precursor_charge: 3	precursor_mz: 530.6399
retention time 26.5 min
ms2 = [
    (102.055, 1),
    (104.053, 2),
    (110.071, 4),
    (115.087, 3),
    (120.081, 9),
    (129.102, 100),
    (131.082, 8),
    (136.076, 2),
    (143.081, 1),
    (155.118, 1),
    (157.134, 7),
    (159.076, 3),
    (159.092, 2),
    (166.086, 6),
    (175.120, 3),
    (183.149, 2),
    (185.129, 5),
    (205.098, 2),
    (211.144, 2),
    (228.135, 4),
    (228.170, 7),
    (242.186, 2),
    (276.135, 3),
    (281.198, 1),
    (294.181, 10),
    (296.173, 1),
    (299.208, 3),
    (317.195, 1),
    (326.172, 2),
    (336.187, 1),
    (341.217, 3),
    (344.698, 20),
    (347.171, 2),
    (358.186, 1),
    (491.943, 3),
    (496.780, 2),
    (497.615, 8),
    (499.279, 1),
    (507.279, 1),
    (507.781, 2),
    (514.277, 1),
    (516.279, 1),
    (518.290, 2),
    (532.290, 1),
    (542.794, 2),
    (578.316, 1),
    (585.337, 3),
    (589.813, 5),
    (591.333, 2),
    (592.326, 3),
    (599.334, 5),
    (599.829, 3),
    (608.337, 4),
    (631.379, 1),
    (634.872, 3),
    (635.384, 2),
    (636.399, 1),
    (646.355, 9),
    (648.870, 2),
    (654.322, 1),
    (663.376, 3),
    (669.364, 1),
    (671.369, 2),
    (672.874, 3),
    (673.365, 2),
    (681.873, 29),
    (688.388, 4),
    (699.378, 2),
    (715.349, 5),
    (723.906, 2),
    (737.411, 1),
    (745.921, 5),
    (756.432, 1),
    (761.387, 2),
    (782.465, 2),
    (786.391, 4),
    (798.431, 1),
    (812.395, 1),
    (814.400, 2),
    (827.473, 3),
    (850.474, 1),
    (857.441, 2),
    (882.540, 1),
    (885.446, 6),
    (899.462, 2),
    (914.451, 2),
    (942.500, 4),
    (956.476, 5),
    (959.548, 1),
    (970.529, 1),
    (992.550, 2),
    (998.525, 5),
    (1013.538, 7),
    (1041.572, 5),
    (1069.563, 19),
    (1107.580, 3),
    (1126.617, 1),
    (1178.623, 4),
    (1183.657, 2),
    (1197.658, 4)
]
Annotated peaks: 681.873 = y13 2+; 294.181 = y2; 120.081 = immonium F; 646.355 = y12 2+; 497.615 = y14 3+; 228.170 = b2; 166.086 = y1; 589.813 = y11 2+; 745.921 = y14 2+; 1178.623 = y11; 299.208 = b3; 592.326 = b12 2+; 672.874 = y13-H2O 2+; 1107.580 = y10; 673.365 = y13-NH3 2+; 496.780 = y9 2+; 648.870 = b13 2+; 992.550 = y9; 211.144 = b2-NH3; 1126.617 = b11; 737.411 = y14-NH3 2+; 850.474 = y7; 281.198 = b3-H2O; 102.055 = immonium E
Peptide: VKALADAARETGLKF (prob. 99%)
Calculated monoisotopic mass: 1588.8937 Da | Share of listed intensity explained: 27% | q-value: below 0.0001 | Species: Akkermansia muciniphila | Measured neutral mass: 1588.898 Da | Residues the ladder does not order: R9-T11

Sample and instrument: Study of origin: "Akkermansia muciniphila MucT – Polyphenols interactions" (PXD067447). Derived from Akkermansia muciniphila ATCC BAA-835. The sample: strain: MucT (ATCC BAA-835); material: cells; medium: basal medium; treatment: vehicle control; time: 12 h. Proteins were digested with trypsin. Recorded with HCD fragmentation (instrument: Orbitrap Exploris 480).